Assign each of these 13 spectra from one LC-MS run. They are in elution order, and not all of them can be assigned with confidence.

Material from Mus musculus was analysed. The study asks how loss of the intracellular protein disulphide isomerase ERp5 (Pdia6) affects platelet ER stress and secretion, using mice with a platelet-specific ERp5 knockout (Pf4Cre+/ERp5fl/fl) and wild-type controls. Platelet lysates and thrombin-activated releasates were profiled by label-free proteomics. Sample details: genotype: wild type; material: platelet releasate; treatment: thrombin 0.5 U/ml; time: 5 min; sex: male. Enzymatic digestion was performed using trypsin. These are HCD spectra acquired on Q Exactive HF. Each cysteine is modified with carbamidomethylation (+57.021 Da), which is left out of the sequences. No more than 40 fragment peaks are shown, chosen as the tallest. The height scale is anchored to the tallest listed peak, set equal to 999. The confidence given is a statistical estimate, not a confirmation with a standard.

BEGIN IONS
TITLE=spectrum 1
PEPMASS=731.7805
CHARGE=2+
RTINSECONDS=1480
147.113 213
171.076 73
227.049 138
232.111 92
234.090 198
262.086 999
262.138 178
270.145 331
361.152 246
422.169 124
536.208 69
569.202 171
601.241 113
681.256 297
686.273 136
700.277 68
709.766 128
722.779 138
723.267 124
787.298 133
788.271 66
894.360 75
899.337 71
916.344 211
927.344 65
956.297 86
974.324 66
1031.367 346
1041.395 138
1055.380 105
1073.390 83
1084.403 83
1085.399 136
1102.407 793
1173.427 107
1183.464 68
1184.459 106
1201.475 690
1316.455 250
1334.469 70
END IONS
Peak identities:
- 147.113: y1
- 234.090: a2
- 262.086: b2
- 262.138: y2
- 361.152: b3
- 422.169: y3
- 536.208: y4
- 569.202: b5
- 601.241: y11++
- 681.256: y12++
- 722.779: precursor-H2O++
- 723.267: precursor-NH3++
- 894.360: y8
- 927.344: b9
- 1031.367: y9
- 1041.395: b10
- 1084.403: y10-H2O
- 1102.407: y10
- 1183.464: y11-H2O
- 1184.459: y11-NH3
- 1201.475: y11
- 1316.455: b12
Rank 1: TCVADESAANCDK and a sodium ion in place of a proton (+21.982 Da), position not fixed by the fragments
Confidence: 90%
Lower-ranked matches: nothing close
Protein match: Albumin (Alb, P07724)
Protein's organism: Mus musculus

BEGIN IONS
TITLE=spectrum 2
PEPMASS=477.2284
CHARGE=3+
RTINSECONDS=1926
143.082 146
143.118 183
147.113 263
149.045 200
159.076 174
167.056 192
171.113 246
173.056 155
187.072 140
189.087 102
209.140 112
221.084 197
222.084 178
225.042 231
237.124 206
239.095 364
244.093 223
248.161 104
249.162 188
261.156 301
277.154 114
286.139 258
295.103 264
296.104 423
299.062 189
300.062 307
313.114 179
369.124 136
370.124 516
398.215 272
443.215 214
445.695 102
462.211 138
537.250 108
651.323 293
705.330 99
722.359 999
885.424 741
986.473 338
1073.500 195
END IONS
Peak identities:
- 143.118: a2
- 147.113: y1
- 159.076: int(AS)
- 171.113: b2
- 173.056: int(GD)
- 187.072: int(DA)
- 189.087: int(ST)
- 244.093: int(GDA)
- 261.156: y2
- 286.139: b3
- 398.215: y3
- 443.215: y8++
- 537.250: y10++
- 651.323: y6
- 705.330: y7-NH3
- 722.359: y7
- 885.424: y8
- 986.473: y9
- 1073.500: y10
Rank 1: LGDASTYAD(-18.01)GVHNK
Confidence: 85%
Lower-ranked matches: nothing close
Theoretical neutral mass: 1428.6634 Da
Protein match: Apolipoprotein A-IV (Apoa4, P06728)
Protein's organism: Mus musculus

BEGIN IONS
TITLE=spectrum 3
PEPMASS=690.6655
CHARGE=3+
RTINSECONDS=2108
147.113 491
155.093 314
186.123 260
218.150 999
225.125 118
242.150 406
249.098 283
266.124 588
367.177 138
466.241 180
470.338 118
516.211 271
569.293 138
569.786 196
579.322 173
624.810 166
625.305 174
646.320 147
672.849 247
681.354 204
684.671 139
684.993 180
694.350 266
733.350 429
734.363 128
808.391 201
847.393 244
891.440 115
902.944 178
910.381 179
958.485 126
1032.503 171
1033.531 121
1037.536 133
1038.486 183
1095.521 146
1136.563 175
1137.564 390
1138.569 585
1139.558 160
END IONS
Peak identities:
- 147.113: y1
- 186.123: int(GK)
- 218.150: y2
- 249.098: b2-NH3
- 266.124: b2
- 367.177: b3
- 466.241: b4
- 516.211: int(PAEW(+31.99))
- 579.322: b5
- 684.671: precursor-H2O+++
- 684.993: precursor-NH3+++
- 694.350: b6
- 733.350: y6
- 808.391: b7
- 847.393: y7
- 891.440: b8-H2O
- 902.944: y16++
- 1032.503: y9
- 1038.486: b9
- 1095.521: b10
Rank 1: HQTVLDNTEGKNPAEW(+31.99)AK
Confidence: 85%
Lower-ranked matches: nothing close
Theoretical neutral mass: 2068.9814 Da

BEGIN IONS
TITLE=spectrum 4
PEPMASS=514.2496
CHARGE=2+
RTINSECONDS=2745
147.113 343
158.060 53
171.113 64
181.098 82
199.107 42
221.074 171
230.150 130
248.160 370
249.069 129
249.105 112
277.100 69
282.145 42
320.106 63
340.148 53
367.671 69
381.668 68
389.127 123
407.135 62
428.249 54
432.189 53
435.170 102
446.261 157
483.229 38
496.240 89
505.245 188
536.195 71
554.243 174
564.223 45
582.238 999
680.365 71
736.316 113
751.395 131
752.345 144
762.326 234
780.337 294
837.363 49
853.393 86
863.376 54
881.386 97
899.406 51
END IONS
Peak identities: nothing assigned
Rank 1: unidentified

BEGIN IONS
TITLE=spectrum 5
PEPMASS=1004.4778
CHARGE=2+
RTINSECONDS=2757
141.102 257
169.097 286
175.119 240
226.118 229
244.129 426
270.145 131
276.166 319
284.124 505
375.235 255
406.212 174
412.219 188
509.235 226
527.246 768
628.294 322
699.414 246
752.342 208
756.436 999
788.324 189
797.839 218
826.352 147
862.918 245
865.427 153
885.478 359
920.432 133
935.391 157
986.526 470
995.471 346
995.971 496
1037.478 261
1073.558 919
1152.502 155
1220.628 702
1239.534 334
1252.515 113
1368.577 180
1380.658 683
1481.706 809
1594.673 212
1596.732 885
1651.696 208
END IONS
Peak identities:
- 141.102: a2
- 169.097: b2
- 175.119: y1
- 244.129: int(DK)
- 276.166: y2
- 284.124: b3
- 375.235: y3
- 412.219: b4
- 509.235: b5-H2O
- 527.246: b5
- 628.294: b6
- 699.414: y6
- 756.436: y7
- 788.324: b7
- 862.918: y15++
- 885.478: y8
- 920.432: y16++
- 935.391: b8
- 986.526: y9
- 995.471: precursor-H2O++
- 995.971: precursor-NH3++
- 1073.558: y10
- 1220.628: y11
- 1252.515: b11
- 1380.658: y12
- 1481.706: y13
- 1596.732: y14
Rank 1: (+26.02)-AADKDTCFSTEGPNLVTR
Confidence: 90%
Lower-ranked matches: nothing close
Theoretical neutral mass: 2006.9368 Da
Protein match: Albumin (Alb, P07724)
Protein's organism: Mus musculus

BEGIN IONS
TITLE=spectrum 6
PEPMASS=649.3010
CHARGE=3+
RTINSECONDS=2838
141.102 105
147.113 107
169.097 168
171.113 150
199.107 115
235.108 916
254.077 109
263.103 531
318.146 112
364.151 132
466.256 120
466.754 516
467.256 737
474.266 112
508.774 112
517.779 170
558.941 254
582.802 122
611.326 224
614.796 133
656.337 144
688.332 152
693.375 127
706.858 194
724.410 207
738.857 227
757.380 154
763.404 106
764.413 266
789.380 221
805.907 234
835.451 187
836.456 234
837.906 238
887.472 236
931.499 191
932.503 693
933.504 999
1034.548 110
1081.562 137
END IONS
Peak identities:
- 254.077: b2-H2O
- 474.266: y4
- 558.941: y14+++
- 582.802: y10-CH4SO++
- 611.326: y5
- 614.796: y10++
- 656.337: y11-CH4SO++
- 688.332: y11++
- 706.858: y12-CH4SO++
- 724.410: y6
- 738.857: y12++
- 757.380: y13-CH4SO++
- 789.380: y13++
- 805.907: y14-CH4SO++
- 837.906: y14++
- 887.472: y7
- 1081.562: y9
Rank 1: (+27.99)-ENPTTFM(+15.99)GHYLHEVAR
Confidence: 75%
Lower-ranked matches: nothing close

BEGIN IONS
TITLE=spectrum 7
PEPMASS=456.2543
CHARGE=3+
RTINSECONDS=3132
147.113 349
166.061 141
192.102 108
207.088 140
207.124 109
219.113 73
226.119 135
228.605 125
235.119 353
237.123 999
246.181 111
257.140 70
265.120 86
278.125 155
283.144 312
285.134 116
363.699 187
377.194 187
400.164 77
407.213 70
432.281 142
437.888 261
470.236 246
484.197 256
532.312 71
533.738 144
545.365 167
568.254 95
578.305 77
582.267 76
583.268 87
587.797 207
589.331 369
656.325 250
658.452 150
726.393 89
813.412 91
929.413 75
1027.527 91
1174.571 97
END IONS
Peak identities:
- 147.113: y1
- 432.281: y4
- 484.197: b4
- 545.365: y5
- 658.452: y6
Rank 1: H(+15.99)CAVPQLIATLK
Confidence: 35%
Lower-ranked matches: nothing close

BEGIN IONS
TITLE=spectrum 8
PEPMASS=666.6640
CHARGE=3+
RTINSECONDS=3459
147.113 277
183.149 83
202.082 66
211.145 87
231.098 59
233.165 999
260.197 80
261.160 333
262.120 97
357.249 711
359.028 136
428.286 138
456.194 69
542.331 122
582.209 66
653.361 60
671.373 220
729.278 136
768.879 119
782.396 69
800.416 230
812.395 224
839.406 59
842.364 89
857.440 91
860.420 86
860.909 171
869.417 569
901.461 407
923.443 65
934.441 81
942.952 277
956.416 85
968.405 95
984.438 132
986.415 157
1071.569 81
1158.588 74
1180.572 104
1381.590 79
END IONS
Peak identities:
- 147.113: y1
- 183.149: int(PL-CO)
- 202.082: int(NS)
- 211.145: int(PL)
- 231.098: int(TE)
- 233.165: a2
- 260.197: y2
- 261.160: b2
- 262.120: int(FN)
- 357.249: y3
- 428.286: y4
- 542.331: y5
- 653.361: y6-H2O
- 671.373: y6
- 768.879: y15++
- 800.416: y7
- 812.395: y16++
- 860.420: y17-H2O++
- 860.909: y17-NH3++
- 869.417: y17++
- 901.461: y8
- 934.441: y18-NH3++
- 942.952: y18++
- 984.438: b10
- 1071.569: y10
Rank 1: IFNSGADLSGITEENAPLK and a sodium ion in place of a proton (+21.982 Da), position not fixed by the fragments
Confidence: 90%
Lower-ranked matches: nothing close
Protein match: Alpha-1-antitrypsin 1-5 (Serpina1e, Q00898)
Protein's organism: Mus musculus

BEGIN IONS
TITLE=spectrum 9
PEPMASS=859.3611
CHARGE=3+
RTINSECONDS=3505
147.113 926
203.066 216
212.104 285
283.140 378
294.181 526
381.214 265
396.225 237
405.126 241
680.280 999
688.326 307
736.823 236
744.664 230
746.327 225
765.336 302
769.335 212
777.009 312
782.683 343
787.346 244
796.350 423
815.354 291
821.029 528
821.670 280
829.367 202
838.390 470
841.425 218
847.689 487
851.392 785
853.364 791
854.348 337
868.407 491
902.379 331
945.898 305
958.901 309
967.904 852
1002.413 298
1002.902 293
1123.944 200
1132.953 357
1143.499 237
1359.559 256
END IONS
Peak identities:
- 147.113: y1
- 203.066: a2
- 294.181: y2
- 381.214: y3
- 744.664: y19+++
- 782.683: y20+++
- 853.364: precursor-H2O+++
- 902.379: b16++
- 958.901: b17-H2O++
- 967.904: b17++
- 1132.953: b20-H2O++
Rank 1: DDNPSLPPFERPEAEAMCTSFK with a calcium ion in place of two protons (+37.947 Da) (unlocalised)
Confidence: 40%
Lower-ranked matches: nothing close

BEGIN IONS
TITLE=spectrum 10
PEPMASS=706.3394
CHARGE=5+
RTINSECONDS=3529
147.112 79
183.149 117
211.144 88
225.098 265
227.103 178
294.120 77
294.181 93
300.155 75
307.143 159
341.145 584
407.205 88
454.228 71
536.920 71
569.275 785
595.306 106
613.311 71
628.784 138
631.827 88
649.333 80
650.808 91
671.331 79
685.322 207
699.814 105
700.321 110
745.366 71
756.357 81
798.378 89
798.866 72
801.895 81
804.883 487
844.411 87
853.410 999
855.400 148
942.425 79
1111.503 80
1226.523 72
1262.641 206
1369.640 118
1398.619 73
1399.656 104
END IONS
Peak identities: nothing assigned
Rank 1: none found

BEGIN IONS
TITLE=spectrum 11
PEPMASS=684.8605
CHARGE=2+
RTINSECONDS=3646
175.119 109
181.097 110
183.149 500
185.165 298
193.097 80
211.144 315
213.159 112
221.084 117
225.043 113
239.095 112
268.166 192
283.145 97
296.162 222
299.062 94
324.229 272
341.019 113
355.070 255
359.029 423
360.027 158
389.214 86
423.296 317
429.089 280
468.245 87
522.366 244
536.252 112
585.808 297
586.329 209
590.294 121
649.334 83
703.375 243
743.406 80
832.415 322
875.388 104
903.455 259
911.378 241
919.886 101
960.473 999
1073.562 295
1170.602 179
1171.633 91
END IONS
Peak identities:
- 175.119: y1
- 181.097: b2-H2O
- 268.166: a3
- 296.162: b3
- 468.245: int(PLGAE)
- 585.808: y11++
- 590.294: y5
- 703.375: y6
- 832.415: y7
- 903.455: y8
- 960.473: y9
- 1073.562: y10
- 1170.602: y11
Rank 1: (+27.99)-VAPLGAELQESAR
Confidence: 85%
Lower-ranked matches: nothing close
Theoretical neutral mass: 1367.7045 Da
Protein match: Apolipoprotein A-I (Apoa1, Q00623)
Protein's organism: Mus musculus

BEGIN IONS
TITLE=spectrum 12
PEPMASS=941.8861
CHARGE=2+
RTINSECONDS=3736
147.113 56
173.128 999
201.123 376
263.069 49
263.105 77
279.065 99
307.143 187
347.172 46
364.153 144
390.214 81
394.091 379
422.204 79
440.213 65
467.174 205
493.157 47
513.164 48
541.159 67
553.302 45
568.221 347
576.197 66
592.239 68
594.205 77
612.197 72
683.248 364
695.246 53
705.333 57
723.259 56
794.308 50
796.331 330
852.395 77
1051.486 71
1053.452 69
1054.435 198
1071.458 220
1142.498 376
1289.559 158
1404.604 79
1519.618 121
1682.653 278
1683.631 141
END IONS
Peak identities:
- 147.113: y1
- 173.128: a2
- 201.123: b2
- 263.105: int(VM(+31.99))
- 279.065: int(M(+31.99)D)
- 307.143: y2
- 347.172: int(FAQ)
- 364.153: b3
- 394.091: int(M(+31.99)DD)
- 467.174: y3
- 493.157: int(VM(+31.99)DD)
- 541.159: int(M(+31.99)DDF)
- 568.221: y4
- 576.197: b5-H2O
- 594.205: b5
- 683.248: y5
- 723.259: b6-H2O
- 794.308: b7-H2O
- 796.331: y6
- 1053.452: y8-H2O
- 1054.435: y8-NH3
- 1071.458: y8
- 1142.498: y9
- 1289.559: y10
- 1519.618: y12
- 1682.653: y13
Rank 1: TVM(+31.99)DDFAQFLDTCCK
Confidence: 90%
Lower-ranked matches: nothing close
Theoretical neutral mass: 1881.7583 Da
Protein match: Albumin (Alb, P07724)
Protein's organism: Mus musculus

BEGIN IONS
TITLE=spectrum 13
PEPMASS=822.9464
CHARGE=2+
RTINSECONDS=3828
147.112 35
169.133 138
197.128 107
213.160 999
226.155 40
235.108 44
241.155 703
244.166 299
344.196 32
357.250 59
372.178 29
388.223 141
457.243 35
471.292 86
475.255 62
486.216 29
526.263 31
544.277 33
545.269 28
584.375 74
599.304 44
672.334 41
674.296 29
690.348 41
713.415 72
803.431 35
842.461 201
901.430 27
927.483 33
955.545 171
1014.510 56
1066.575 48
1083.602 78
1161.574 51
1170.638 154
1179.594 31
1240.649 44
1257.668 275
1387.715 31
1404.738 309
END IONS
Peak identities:
- 147.112: y1
- 213.160: a2
- 226.155: y2-H2O
- 235.108: int(FS)
- 241.155: b2
- 244.166: y2
- 357.250: y3
- 372.178: int(IEE)
- 388.223: b3
- 457.243: b4-H2O
- 471.292: y4
- 475.255: b4
- 486.216: int(EELN)
- 544.277: b5-H2O
- 584.375: y5
- 672.334: b6-H2O
- 690.348: b6
- 713.415: y6
- 803.431: b7
- 842.461: y7
- 955.545: y8
- 1066.575: y9-NH3
- 1083.602: y9
- 1170.638: y10
- 1240.649: y11-NH3
- 1257.668: y11
- 1387.715: y12-NH3
- 1404.738: y12
Rank 1: (+26.02)-TLFSSQIEELNLPK
Confidence: 75%
Lower-ranked matches: nothing close